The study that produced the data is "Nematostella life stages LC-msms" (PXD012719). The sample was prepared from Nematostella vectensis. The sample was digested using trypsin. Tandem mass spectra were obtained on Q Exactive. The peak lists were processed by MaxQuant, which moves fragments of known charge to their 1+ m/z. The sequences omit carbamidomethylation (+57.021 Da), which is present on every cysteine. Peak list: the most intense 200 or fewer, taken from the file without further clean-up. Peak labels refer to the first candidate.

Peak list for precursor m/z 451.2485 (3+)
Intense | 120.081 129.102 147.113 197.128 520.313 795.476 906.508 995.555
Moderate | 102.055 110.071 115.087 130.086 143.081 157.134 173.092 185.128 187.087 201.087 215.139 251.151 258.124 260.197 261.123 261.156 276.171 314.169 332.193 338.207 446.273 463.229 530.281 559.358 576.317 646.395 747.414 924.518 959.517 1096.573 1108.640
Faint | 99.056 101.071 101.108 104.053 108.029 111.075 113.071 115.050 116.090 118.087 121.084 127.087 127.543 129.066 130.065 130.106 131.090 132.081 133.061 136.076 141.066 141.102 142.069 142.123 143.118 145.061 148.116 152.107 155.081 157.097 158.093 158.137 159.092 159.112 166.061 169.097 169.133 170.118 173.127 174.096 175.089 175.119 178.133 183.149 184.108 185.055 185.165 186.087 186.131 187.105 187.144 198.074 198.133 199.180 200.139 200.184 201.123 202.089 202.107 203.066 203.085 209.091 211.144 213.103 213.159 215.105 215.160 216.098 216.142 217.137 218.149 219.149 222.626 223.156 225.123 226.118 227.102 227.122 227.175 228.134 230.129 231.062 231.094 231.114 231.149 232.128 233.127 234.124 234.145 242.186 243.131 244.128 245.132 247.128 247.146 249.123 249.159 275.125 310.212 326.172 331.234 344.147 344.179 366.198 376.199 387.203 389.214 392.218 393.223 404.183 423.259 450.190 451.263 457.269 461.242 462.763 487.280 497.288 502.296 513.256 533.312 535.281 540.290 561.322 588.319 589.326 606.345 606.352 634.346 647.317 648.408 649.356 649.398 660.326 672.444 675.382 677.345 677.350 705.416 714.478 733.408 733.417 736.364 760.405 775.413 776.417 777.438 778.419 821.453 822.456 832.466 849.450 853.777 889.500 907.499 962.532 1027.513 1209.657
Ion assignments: 147.113: y1, 261.156: y2, 332.193: y3, 463.229: y4, 576.317: y5, 675.382: y6, 822.456: y7, 959.517: y8, 1096.573: y9, 366.198: y9 3+, 1209.657: y10, 143.081: b1, 393.223: b3, 530.281: b4, 677.350: b5, 889.500: b7, 129.102: y1-H2O, 130.086: y1-NH3, 244.128: y2-NH3, 115.087: a1, 649.356: a5, 497.288: HFVL internal, 535.281: LHHF internal, 101.108: K immonium, 104.053: M immonium, 110.071: H immonium, 120.081: F immonium, 111.075: H immonium M+1, 116.090: a1 M+1, 121.084: F immonium M+1, 130.106: y1-H2O M+1, 131.090: y1-NH3 M+1, 148.116: y1 M+1
Likeliest peptide: [Carbamyl]-VLHHFVLMANK
P(correct): 0.85
Also possible: something unlisted 0.15
Molecular formula: C62H98N18O14S | Precursor error: +0.5 ppm | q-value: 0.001 | Source protein: Sodium/calcium exchanger membrane region domain-containing protein (NEMVEDRAFT_v1g214543, A7SMH8)